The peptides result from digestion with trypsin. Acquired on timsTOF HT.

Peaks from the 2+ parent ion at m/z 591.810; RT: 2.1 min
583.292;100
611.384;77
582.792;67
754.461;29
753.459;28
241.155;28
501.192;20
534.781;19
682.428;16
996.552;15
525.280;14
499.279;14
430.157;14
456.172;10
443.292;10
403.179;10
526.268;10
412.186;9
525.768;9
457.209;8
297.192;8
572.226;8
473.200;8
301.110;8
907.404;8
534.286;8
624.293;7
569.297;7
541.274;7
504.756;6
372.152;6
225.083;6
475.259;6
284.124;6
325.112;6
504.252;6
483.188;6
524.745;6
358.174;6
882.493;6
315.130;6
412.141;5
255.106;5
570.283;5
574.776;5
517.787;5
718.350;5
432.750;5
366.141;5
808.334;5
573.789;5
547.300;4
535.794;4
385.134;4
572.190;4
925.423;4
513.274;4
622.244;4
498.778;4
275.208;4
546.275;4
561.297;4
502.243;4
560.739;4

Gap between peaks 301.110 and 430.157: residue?
Difference 129.047, in line with glutamate (E) (residue mass 129.043).

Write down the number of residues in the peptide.
13 residues.

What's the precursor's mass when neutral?
It comes to 1181.605 Da, via (m/z − 1.00728) × 2.

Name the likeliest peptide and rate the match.
DAGGEAAPAPAKK
Est. probability: 0.99

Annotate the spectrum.
y2 275.208
y4 443.292
y6 611.384
y7 682.428
y8 753.459
y9 882.493
y11 996.552
y11++ 498.778
y12++ 534.286
b4 301.110
b5 430.157
b6 501.192
b7 572.226
y9-H2O++ 432.750
y12-H2O++ 525.280
b5-H2O 412.141
b6-H2O 483.188
a6 473.200
prec-NH3++ 583.292
int(PAK) 297.192
int(AGGE) 315.130